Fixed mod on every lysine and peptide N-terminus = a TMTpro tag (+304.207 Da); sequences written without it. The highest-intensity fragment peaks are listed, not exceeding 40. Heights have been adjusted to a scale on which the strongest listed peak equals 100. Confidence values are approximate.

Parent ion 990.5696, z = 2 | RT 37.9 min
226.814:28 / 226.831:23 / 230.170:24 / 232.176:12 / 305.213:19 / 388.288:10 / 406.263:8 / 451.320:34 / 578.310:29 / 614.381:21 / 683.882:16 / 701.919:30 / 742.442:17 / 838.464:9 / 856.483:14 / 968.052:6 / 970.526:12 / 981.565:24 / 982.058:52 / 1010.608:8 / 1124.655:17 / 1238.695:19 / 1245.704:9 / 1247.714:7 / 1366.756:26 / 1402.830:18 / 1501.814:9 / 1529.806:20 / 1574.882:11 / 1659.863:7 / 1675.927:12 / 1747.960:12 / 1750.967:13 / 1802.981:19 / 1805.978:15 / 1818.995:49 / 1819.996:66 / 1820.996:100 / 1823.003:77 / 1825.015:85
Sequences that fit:
- TGDKNNQYK	very high, 99%
Modified residues: only the fixed ones; Explained intensity: 40%; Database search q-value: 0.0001; Order not fixed by the main ion series: G2-D3
Fragment ions:
m/z 982.058: parent-NH3++
m/z 451.320: y1
m/z 701.919: y6++
m/z 578.310: b3
m/z 1366.756: b7
m/z 981.565: parent-H2O++
m/z 614.381: y2
m/z 1529.806: b8
m/z 305.213: cleaved tag
m/z 1238.695: b6
m/z 1402.830: y6
m/z 1124.655: b5
m/z 742.442: y3
m/z 683.882: b7++
m/z 856.483: y4
m/z 970.526: y5
m/z 1574.882: y8
m/z 406.263: b1
m/z 1010.608: b4

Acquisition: The peptides result from digestion with trypsin. MS instrument: Orbitrap Fusion Lumos.